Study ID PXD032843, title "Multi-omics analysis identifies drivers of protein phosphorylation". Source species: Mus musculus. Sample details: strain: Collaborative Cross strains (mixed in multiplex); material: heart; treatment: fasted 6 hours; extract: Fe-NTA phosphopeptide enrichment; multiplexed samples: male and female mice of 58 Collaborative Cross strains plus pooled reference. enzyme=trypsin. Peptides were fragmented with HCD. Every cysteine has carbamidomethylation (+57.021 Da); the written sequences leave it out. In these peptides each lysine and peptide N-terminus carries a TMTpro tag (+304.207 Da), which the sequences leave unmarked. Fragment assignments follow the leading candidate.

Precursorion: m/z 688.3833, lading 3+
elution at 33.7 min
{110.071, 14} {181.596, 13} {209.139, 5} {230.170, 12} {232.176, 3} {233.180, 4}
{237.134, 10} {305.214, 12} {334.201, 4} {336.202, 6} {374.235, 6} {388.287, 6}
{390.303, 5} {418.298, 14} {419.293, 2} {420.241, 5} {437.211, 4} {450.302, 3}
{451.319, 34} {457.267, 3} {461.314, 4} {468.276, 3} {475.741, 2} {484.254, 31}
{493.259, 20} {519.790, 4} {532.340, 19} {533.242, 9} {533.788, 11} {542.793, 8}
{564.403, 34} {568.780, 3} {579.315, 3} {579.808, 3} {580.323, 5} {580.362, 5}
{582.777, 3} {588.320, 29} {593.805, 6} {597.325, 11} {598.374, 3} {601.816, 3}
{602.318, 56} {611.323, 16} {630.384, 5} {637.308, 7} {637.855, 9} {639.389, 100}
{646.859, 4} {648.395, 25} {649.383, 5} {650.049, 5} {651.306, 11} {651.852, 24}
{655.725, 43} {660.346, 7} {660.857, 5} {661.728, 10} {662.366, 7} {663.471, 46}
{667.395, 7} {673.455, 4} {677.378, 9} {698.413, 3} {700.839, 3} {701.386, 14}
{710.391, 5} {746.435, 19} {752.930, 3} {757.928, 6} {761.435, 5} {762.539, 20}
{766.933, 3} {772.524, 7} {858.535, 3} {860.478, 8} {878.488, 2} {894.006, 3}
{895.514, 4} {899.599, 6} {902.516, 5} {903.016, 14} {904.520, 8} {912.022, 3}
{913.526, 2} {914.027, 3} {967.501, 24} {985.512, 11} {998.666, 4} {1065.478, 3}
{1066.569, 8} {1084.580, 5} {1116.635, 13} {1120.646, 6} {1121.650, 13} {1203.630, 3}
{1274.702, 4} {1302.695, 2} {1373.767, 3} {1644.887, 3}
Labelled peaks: 451.319 (y1 +K); 564.403 (y2 +L); 663.471 (y3 +V); 762.539 (y4 +V); 899.599 (y5 +H); 450.302 (y5 2+); 998.666 (y6 +V); 461.314 (b1 +R); 598.374 (b2 +H); 1065.478 (b6); 533.242 (b6 2+); 582.777 (b7 2+ +V); 651.306 (b8 2+ +H); 700.839 (b9 2+ +V); 752.930 (y11-H3PO4 2+); 580.362 (b2-H2O); 667.395 (b3-H3PO4); 334.201 (b3-H3PO4 2+); 967.501 (b6-H3PO4); 484.254 (b6-H3PO4 2+); 1066.569 (b7-H3PO4); 533.788 (b7-H3PO4 2+); 1203.630 (b8-H3PO4); 602.318 (b8-H3PO4 2+); 1302.695 (b9-H3PO4); 651.852 (b9-H3PO4 2+); 701.386 (b10-H3PO4 2+); 757.928 (b11-H3PO4 2+); 655.725 (prec-H3PO4 3+); 209.139 (int. VH-CO); 237.134 (int. VH); 336.202 (int. VHV); 110.071 (imm(H)); 305.214 (cleaved tag)
Candidate: RHS(ph)GQDVHVVLK [0.99]
Modifications: phosphorylation on S3; Error: -2.6 ppm; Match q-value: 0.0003; Protein match: NSFL1 cofactor p47 (Nsfl1c, Q9CZ44); Protein's organism: Mus musculus; Residues whose order the peaks leave open: S3-D6